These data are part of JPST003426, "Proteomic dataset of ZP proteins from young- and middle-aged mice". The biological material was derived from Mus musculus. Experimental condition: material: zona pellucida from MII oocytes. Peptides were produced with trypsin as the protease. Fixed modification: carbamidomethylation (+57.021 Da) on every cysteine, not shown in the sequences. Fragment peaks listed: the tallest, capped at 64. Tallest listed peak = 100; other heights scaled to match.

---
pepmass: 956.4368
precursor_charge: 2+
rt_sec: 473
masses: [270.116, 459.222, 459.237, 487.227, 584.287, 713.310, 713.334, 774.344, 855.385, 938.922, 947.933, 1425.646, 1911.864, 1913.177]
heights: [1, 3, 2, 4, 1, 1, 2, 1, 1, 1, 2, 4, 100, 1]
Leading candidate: TTFHPAGSSAAHSGHYQR
Certainty: weak
What each peak is: 487.227 [b4], 584.287 [b5], 713.334 [y14++], 855.385 [y16++], 947.933 [precursor-NH3++], 1425.646 [y14], 1911.864 [precursor]